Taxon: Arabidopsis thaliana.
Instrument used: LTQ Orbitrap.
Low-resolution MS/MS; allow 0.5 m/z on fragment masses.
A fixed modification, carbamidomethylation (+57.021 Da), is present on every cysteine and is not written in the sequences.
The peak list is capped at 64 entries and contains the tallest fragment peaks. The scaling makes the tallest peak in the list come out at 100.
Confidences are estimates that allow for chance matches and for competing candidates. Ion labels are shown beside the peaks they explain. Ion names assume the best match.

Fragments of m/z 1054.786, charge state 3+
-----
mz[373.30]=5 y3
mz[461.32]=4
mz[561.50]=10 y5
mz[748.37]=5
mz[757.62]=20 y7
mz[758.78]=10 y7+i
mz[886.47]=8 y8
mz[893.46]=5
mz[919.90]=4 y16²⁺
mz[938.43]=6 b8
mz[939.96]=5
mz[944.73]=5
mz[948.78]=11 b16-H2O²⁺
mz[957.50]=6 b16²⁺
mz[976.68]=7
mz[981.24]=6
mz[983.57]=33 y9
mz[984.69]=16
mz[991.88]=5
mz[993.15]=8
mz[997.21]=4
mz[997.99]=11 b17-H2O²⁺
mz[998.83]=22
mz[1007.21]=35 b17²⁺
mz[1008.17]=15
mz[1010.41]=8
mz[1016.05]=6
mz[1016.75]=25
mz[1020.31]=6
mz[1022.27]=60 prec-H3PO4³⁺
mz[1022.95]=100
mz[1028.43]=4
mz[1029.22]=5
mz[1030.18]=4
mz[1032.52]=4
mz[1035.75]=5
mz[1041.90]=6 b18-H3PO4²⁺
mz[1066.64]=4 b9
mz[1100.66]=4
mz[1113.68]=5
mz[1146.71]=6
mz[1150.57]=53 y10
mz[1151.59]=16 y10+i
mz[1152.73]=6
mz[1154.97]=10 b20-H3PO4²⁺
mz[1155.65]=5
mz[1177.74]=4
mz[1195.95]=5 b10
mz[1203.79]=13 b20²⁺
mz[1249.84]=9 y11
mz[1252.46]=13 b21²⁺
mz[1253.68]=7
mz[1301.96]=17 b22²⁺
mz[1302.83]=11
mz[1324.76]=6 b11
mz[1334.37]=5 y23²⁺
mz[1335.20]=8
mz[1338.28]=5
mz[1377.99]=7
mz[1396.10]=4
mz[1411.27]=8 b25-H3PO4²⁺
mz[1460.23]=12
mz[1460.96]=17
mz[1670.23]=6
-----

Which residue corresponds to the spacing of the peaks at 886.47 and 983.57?
The gap amounts to 97.10; the matching residue is proline (P) at residue mass 97.05.

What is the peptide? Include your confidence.
ANYFSNLQKEEDDDDEVS[Phospho]PEPVSTEPK
How sure: 0.99
Not ruled out: none in contention

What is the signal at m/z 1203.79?
Identity of m/z 1203.79: b20²⁺ - the first 20 residues (ANYFSNLQKEEDDDDEVSPE), charge 2+.

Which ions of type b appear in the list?
b8, b9, b10, b11, b16, b17, b20, b21 and b22.

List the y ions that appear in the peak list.
y3, y5, y7, y8, y9, y10, y11, y16 and y23.